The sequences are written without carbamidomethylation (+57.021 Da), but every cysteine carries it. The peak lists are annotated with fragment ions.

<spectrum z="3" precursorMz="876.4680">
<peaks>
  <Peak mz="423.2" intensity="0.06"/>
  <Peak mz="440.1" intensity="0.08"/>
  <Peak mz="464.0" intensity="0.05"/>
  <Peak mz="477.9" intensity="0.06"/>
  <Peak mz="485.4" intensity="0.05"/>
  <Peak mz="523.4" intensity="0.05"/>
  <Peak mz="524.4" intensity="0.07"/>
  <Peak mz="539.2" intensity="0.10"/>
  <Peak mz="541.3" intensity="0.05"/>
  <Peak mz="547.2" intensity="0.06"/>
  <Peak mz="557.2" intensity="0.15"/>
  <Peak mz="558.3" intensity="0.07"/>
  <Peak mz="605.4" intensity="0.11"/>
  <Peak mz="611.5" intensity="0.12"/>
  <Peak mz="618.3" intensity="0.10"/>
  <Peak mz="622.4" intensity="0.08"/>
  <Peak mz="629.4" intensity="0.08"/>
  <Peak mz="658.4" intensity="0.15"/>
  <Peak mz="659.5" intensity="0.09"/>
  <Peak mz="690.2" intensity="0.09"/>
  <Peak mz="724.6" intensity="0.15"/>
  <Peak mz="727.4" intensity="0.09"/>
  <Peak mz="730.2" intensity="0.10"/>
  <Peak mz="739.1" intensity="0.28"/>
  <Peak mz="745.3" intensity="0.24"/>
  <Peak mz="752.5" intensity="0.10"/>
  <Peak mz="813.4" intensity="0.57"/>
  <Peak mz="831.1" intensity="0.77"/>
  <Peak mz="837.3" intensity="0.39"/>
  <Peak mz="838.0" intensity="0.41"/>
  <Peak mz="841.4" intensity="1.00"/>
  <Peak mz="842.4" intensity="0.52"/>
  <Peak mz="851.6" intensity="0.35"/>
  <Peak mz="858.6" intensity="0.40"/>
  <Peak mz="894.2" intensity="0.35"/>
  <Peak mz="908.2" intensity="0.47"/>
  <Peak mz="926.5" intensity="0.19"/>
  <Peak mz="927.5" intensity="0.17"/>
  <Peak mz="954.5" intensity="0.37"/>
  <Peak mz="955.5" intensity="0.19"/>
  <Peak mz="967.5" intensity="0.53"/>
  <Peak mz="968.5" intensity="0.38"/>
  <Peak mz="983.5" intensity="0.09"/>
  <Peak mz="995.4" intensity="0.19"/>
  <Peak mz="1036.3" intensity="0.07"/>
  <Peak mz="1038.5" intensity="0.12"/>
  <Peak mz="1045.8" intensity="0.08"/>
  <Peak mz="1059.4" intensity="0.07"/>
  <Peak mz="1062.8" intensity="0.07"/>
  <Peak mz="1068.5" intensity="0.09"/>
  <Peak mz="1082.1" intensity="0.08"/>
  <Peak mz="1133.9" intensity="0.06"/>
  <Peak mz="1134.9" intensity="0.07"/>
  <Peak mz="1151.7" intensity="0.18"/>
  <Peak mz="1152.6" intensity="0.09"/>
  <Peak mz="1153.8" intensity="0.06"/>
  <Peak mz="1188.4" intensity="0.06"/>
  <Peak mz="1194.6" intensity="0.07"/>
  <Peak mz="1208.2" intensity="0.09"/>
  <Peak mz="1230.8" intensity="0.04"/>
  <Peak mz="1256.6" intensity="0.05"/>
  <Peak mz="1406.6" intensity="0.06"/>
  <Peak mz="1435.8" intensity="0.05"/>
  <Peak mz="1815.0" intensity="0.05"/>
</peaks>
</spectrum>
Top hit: unknown
Precursor neutral mass: 2626.382 Da

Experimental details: Organism: Arabidopsis thaliana. Digestion was done with trypsin. Acquired on LTQ Orbitrap Velos. Fragments were measured at unit resolution, so match them within 0.5 m/z.